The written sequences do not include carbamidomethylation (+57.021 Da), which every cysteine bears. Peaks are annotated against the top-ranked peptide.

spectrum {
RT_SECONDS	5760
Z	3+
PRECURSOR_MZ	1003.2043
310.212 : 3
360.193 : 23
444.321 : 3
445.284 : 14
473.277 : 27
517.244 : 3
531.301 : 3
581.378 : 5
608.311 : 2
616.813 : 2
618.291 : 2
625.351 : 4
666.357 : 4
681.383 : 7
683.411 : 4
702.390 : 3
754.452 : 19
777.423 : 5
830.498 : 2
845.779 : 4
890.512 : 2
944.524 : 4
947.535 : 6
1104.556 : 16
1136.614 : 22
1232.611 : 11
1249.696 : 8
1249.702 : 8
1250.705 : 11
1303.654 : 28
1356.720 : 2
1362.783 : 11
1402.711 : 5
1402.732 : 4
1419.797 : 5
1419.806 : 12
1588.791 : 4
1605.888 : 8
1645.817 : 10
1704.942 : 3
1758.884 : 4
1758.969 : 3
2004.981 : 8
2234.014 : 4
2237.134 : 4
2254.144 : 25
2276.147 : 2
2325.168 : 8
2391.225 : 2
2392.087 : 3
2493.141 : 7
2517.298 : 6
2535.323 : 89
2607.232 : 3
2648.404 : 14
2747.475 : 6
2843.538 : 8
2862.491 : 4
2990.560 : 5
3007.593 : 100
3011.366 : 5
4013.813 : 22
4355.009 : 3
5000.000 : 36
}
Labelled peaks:
3007.59 → prec
2535.32 → y23
1303.65 → y11
473.28 → b4
2254.14 → y20
360.19 → b3
1136.61 → b11
754.45 → b7
1104.56 → y9
2648.40 → y24
445.28 → a4
1250.71 → b12 13C
1362.78 → b13
1232.61 → y10
1645.82 → y14
1605.89 → b15
2325.17 → y21
1249.70 → b12
2517.30 → y23-18
2747.48 → y25
947.54 → b9-18
1402.71 → y12
581.38 → y5
1419.80 → b14
1588.79 → y13
944.52 → y8
1758.88 → y15
2237.13 → y20-17
683.41 → b6
1704.94 → b16
1758.97 → b17-17
444.32 → y4
310.21 → internal-PVI
616.81 → y10^2
Candidates: {"YPVIPLAPNNGLLGWVAQCDTFHALIK": "95%"}
Elemental formula: C141H215N35O36S
Mass error: +4.0 ppm
Bonds covered: 16 of 26
Neutral mass: 3006.591 Da
Residues the ladder does not order: Y1-P2, P5-L6, P8-G11, D20-F22, A24-K27

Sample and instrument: The analysed material came from Adineta vaga. Protein digestion was performed with trypsin. Spectrometer: timsTOF Pro.